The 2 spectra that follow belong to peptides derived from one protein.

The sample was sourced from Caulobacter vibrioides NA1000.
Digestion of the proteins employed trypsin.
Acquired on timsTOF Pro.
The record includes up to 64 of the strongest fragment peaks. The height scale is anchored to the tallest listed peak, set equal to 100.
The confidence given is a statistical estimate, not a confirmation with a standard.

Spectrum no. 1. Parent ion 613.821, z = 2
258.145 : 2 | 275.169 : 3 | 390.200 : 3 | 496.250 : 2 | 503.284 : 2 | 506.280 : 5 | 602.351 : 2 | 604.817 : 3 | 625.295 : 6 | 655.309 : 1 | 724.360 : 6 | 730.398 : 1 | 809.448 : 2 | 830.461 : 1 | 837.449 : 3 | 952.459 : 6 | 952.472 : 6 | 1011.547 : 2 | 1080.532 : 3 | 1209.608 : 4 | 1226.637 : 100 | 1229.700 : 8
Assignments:
275.169 → y2
390.200 → y3
503.284 → y4
602.351 → y5
496.250 → b4
625.295 → b5
724.360 → b6
837.449 → b7
952.472 → b8
1080.532 → b9
258.145 → y2-NH3
809.448 → a7
604.817 → prec-H2O 2+
1226.637 → prec
Candidates, best first: {"[-17.0265]-QRLDEVIDQK": "99%"}

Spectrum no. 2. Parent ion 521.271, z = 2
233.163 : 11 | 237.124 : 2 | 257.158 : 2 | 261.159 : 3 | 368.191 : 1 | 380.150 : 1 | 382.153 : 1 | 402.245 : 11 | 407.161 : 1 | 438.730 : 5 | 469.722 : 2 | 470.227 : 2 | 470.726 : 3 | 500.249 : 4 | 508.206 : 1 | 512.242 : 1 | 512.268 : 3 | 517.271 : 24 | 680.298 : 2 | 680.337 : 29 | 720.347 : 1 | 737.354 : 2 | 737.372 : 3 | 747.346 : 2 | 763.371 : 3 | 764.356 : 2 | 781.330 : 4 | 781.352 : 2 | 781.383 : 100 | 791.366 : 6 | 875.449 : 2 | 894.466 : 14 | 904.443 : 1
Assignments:
402.245 → y3
517.271 → y4
680.337 → y5
781.383 → y6
894.466 → y7
261.159 → b2
257.158 → y2-NH3
500.249 → y4-NH3
763.371 → y6-H2O
764.356 → y6-NH3
438.730 → y7-H2O 2+
233.163 → a2
512.268 → prec-H2O 2+
508.206 → internal-TYDQ
Candidates, best first: {"FLTYDQVR": "99%"}

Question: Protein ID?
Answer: Parvulin-like PPIase (CCNA_03163, A0A0H3CAX1).

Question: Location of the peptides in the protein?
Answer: QRLDEVIDQK (80-89), FLTYDQVR (259-266).

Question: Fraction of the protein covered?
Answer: Coverage 6% (18/323 residues).